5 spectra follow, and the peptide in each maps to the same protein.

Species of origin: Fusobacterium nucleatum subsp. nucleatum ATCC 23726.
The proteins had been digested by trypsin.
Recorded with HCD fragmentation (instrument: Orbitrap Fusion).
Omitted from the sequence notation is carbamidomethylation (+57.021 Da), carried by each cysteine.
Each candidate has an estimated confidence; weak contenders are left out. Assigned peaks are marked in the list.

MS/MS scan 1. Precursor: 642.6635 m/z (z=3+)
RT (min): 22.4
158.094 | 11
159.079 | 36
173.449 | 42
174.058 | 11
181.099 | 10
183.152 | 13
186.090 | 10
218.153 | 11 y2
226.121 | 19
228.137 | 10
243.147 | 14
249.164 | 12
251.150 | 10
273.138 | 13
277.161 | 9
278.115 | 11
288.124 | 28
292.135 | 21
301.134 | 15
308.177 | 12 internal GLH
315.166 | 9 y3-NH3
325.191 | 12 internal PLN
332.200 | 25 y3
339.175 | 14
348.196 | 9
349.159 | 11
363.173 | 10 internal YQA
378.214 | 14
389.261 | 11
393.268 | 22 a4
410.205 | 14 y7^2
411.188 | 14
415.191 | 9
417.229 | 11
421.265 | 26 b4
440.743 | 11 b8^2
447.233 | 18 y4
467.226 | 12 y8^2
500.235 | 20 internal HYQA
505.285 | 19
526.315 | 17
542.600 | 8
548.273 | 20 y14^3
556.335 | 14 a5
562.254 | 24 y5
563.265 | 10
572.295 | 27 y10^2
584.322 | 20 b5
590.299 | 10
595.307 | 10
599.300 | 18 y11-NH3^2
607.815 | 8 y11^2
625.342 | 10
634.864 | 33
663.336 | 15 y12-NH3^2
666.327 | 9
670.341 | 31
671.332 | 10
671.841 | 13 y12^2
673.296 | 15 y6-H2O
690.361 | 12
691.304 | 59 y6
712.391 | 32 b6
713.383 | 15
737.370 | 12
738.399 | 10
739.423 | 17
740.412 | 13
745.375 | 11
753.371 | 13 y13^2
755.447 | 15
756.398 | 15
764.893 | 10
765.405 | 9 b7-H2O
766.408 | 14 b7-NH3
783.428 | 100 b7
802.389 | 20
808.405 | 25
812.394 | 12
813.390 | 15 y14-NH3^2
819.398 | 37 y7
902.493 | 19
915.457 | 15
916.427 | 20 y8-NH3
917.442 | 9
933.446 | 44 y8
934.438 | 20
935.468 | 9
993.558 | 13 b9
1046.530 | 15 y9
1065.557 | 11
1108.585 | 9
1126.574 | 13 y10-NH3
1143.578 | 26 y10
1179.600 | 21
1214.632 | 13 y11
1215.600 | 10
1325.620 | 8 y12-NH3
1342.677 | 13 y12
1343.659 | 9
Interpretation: LGLHYQAPLNKEDDNAK
Certainty: secure
Also possible: none close

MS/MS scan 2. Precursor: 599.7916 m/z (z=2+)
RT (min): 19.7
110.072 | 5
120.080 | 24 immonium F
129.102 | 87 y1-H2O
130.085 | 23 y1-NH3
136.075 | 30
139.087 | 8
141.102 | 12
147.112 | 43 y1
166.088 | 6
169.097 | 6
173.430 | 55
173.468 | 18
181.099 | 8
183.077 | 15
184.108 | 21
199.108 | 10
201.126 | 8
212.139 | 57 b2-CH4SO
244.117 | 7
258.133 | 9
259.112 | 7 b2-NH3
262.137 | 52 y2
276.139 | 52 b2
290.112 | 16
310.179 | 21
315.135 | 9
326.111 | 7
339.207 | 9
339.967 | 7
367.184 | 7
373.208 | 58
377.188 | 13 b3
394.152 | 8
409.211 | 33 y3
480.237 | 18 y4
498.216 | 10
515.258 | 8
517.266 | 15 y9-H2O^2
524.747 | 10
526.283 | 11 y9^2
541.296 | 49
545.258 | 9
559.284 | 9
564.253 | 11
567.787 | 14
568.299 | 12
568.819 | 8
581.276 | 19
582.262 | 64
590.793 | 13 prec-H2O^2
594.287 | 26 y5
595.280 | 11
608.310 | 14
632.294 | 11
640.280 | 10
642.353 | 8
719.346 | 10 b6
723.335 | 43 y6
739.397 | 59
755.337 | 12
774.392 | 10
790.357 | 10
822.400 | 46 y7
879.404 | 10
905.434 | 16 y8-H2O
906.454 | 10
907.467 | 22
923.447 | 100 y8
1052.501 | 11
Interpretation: M[Oxidation]KTVENAFDK
Certainty: secure
Also possible: none close

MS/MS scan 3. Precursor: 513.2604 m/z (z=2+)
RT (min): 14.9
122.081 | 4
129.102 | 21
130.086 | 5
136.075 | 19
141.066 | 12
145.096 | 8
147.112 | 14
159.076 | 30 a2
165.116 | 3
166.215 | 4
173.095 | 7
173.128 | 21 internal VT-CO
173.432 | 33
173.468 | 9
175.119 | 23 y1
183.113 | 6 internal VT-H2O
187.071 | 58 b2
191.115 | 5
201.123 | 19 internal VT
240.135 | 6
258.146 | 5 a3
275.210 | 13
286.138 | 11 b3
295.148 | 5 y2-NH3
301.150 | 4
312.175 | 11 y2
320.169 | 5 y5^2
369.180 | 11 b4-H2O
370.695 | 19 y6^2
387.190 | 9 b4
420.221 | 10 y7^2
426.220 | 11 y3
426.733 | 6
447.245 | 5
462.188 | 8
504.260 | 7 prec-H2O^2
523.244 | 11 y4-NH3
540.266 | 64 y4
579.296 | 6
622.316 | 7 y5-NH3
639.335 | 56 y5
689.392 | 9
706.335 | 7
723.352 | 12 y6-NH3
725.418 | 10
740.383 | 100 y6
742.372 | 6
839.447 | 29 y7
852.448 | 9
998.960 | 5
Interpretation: GEVTVNNHR
Certainty: secure
Also possible: none close

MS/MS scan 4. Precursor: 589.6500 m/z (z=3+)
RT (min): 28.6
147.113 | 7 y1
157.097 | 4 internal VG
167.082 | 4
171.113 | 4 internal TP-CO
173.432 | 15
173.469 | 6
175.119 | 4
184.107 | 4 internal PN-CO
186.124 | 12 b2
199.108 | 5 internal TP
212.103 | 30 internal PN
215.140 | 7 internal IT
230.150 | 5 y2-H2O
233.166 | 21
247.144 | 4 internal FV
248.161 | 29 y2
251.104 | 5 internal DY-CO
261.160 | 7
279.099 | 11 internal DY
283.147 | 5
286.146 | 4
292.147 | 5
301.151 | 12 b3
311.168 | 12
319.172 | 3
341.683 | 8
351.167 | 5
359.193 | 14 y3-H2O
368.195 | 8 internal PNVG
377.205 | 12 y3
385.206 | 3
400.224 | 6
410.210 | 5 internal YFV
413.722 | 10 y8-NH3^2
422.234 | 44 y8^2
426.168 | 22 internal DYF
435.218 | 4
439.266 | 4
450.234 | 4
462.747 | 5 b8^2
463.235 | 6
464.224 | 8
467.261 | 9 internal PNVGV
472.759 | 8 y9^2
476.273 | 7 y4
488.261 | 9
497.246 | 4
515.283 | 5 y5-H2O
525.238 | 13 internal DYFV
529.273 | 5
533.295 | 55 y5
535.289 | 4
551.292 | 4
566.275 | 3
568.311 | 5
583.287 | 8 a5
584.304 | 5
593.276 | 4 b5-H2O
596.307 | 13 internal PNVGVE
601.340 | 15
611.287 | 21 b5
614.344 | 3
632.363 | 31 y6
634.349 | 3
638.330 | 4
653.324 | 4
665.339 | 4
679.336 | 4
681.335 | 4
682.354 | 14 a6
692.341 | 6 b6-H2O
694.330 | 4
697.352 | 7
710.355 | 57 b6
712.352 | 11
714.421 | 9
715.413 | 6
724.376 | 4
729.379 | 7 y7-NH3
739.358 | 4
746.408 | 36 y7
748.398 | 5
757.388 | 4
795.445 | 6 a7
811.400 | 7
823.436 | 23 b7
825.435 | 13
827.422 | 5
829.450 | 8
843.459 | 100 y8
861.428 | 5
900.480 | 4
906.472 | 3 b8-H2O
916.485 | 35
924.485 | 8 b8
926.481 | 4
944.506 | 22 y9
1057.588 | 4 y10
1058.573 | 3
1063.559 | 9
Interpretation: GKDYFVITPNVGVETK
Certainty: secure
Also possible: none close

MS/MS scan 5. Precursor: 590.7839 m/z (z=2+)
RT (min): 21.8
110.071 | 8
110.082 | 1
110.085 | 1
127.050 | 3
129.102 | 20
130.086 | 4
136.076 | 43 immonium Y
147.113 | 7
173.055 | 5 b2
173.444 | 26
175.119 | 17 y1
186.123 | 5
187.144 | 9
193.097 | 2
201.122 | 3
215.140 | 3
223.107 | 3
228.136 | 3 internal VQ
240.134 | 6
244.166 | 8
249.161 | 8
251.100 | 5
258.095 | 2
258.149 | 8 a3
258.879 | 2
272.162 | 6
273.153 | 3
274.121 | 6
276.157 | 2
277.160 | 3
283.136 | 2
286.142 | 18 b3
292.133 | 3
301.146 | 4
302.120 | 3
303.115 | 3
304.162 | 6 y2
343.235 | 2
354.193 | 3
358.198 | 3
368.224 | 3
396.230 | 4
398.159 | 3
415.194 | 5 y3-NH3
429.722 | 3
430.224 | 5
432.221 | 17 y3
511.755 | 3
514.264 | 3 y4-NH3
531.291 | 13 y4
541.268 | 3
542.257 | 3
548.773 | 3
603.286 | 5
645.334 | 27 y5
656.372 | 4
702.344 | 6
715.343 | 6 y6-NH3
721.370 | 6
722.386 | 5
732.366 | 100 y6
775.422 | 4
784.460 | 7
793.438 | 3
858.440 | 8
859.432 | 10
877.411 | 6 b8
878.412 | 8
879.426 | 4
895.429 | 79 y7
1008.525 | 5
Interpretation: GDIYSNVQER
Certainty: secure
Also possible: none close

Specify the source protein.
Outer membrane autotransporter barrel domain protein (HMPREF0397_1639, D5REK4).